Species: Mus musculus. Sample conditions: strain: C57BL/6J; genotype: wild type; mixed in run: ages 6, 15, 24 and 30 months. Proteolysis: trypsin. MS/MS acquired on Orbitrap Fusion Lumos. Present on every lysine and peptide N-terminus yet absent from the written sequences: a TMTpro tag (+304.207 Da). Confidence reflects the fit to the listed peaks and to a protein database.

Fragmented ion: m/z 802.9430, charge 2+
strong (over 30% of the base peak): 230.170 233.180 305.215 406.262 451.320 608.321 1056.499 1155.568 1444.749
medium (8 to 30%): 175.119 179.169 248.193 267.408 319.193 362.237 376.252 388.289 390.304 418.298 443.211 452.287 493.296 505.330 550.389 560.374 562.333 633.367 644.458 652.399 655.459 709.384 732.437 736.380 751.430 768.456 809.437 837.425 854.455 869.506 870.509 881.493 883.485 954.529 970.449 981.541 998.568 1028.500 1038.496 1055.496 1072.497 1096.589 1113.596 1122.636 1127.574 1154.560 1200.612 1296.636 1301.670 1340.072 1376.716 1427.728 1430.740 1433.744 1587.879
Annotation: 305.215 -> whole tag | 406.262 -> b1 | 451.320 -> y1 | 493.296 -> b2 | 550.389 -> y2 | 608.321 -> b3 | 736.380 -> b4 | 751.430 -> y3-NH3 | 768.456 -> y3 | 809.437 -> a5 | 837.425 -> b5 | 869.506 -> y4 | 1055.496 -> b6 | 1154.560 -> b7
Leading candidate: TSDQTW[+31.9898]VK
Estimated confidence: high
Not ruled out: -
Modifications: dioxidation on W6
Molecular formula: C58[13C]14H115N13[15N]4O23
Calculated monoisotopic mass: 1603.8703 Da
Matched intensity: 33%
Source protein: Cytoplasmic dynein 1 heavy chain 1 (Dync1h1, Q9JHU4)
Neutral mass: 1603.871 Da
Residues whose order the peaks leave open: none